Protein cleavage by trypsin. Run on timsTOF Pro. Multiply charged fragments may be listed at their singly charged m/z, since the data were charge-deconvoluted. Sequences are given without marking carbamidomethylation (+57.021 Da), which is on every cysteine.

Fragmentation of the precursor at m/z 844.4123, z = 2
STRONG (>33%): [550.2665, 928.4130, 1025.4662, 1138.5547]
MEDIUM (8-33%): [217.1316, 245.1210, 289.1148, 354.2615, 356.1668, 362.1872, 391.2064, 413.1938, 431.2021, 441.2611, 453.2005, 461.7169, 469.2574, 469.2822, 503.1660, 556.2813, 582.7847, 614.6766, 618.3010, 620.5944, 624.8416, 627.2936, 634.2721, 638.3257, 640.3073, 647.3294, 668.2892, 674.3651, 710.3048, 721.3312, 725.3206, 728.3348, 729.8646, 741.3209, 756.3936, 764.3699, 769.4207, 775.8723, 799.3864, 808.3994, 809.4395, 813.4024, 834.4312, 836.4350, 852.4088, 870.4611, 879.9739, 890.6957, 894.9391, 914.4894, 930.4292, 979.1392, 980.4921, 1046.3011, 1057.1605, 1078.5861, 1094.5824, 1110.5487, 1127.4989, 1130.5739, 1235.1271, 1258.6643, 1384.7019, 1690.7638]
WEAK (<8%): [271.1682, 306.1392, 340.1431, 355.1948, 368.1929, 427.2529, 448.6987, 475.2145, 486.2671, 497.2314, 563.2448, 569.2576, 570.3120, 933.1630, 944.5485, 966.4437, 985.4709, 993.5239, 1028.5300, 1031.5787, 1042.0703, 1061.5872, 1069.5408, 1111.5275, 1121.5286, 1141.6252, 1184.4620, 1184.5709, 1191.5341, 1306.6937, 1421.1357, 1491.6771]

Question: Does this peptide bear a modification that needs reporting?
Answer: No, nothing to report.

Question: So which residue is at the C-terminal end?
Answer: T, that is, threonine.

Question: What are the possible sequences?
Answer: AFHITNDEPIPFWT
P(correct): 0.99

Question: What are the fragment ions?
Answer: 306.14 (y2), 550.27 (y4), 356.17 (b3), 469.26 (b4), 570.31 (b5), 799.39 (b7), 928.41 (b8), 1025.47 (b9), 1138.55 (b10), 618.30 (b11²⁺), 1121.53 (b10-NH3), 775.87 (b13-H2O²⁺), 441.26 (a4)

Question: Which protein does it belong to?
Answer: Sterol-4-alpha-carboxylate 3-dehydrogenase, decarboxylating (Nsdhl, Q9R1J0), residues 253 to 266.

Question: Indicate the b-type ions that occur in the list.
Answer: b3, b4, b5, b7, b8, b9, b10 and b11.

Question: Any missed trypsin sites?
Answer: Zero missed sites.